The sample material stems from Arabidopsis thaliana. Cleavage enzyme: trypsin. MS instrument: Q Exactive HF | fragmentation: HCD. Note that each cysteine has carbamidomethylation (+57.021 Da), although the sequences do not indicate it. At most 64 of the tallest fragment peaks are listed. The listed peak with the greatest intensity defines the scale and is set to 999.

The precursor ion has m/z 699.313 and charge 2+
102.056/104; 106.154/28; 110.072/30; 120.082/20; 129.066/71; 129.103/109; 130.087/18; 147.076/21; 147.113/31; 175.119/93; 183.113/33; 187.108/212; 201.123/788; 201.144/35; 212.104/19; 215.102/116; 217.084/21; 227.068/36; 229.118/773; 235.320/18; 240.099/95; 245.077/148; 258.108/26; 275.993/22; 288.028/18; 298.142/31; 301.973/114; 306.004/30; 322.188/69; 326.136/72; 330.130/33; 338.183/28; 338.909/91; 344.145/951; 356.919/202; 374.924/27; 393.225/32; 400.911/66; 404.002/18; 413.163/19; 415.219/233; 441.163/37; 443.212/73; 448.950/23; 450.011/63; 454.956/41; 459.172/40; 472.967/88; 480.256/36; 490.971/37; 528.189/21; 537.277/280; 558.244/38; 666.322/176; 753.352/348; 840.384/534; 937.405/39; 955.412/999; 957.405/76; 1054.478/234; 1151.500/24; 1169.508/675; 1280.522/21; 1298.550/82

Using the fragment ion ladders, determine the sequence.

Converting the precursor at m/z 699.313 (2+) to neutral mass gives 1396.611 Da.

y fragments, read from the C-terminus, starting with one water and one proton (19.018):
y1 175.119: +156.101 = R
y2 322.188: +147.069 = F
y3 393.225: +71.037 = A
y4 480.256: +87.031 = S
y5 537.277: +57.021 = G
y6 666.322: +129.045 = E
y7 753.352: +87.030 = S
y8 840.384: +87.032 = S
y9 955.412: +115.028 = D
y10 1054.478: +99.066 = V
y11 1169.508: +115.030 = D
y12 1298.550: +129.042 = E
Remaining mass between the last y ion and MH+: 99.07 = V

Start at 1.007 (a proton) and follow the b series from the N-terminus:
b2 229.118: +228.111 = a gap that fits D + L/I, or E + V, or M + P (order open)
b3 344.145: +115.027 = D
b4 443.212: +99.067 = V
b5 558.244: +115.032 = D

Peptide: VEDVDSSEGSAFR | calculated mass: 1396.611 Da.

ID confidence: high, 99%
Peak assignments:
175.119  y1 +R
322.188  y2 +F
393.225  y3 +A
480.256  y4 +S
537.277  y5 +G
666.322  y6 +E
753.352  y7 +S
840.384  y8 +S
955.412  y9 +D
1054.478  y10 +V
1169.508  y11 +D
1298.550  y12 +E
229.118  b2 +VE
344.145  b3 +D
443.212  b4 +V
558.244  b5 +D
937.405  y9-H2O
1151.500  y11-H2O
326.136  b3-H2O
201.123  a2
415.219  a4
187.108  internal-DV-CO
215.102  internal-DV
217.084  internal-SE
227.068  internal-ED-H2O
245.077  internal-ED
330.130  internal-DVD
459.172  internal-EDVD
102.056  imm E
120.082  imm F